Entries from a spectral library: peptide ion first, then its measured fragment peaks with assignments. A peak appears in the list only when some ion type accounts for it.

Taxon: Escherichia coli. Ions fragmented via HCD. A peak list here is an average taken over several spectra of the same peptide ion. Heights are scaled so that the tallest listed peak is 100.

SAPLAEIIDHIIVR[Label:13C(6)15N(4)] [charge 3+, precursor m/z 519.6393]
<peaks>
[102.055, 15.33] immonium E
[110.071, 92.14] immonium H
[131.081, 65.48] a2
[159.076, 13.85] b2
[173.092, 21.66] internal AE-28
[183.149, 89.45] internal PL-28
[185.127, 81.40] y1
[199.180, 9.69] internal II-28
[201.087, 39.11] internal AE
[211.144, 35.52] internal PL
[215.139, 18.66] internal EI-28
[223.155, 15.58] internal HI-28
[225.098, 7.27] internal DH-28
[227.175, 8.04] internal II
[229.118, 5.28] internal ID
[243.134, 6.52] internal EI
[251.149, 11.52] internal HI
[253.093, 24.73] internal DH
[284.195, 10.46] y2
[324.214, 15.72] y5^2+
[364.233, 4.90] internal HII
[381.728, 7.82] y6^2+
[397.279, 36.96] y3
[411.223, 19.57] internal PLAE
[438.270, 7.73] y7^2+
[494.812, 6.26] y8^2+
[510.363, 39.48] y4
[550.328, 4.66] y9-18^2+
[594.852, 4.50] y10^2+
[647.421, 100.00] y5
[762.448, 50.78] y6
[857.517, 5.21] y7-18
[875.532, 30.52] y7
[988.616, 15.11] y8
[1117.658, 7.54] y9
[1188.697, 10.51] y10
</peaks>
Confidence: 99%

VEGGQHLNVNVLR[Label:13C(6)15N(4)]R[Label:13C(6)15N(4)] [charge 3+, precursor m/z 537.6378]
<peaks>
[101.071, 15.80] immonium Q
[102.055, 25.76] immonium E
[110.071, 100.00] immonium H
[115.050, 6.26] internal GG
[167.117, 5.41] y1-18
[185.127, 65.62] y1
[201.123, 49.41] a2
[223.155, 14.97] internal HL-28
[228.134, 5.17] internal LN
[229.118, 15.78] b2
[243.108, 8.84] internal GGQ
[251.150, 15.21] internal HL
[380.167, 12.31] internal GGQH
[445.775, 11.52] y7^2+
[502.317, 29.79] y8^2+
[570.846, 29.00] y9^2+
[663.387, 5.67] y11^2+
[677.430, 4.89] y5
[691.897, 47.02] y12^2+
[747.412, 12.11] y13-18^2+
[756.418, 25.29] y13^2+
[890.543, 7.67] y7
[1003.624, 5.19] y8
</peaks>
Confidence: 99%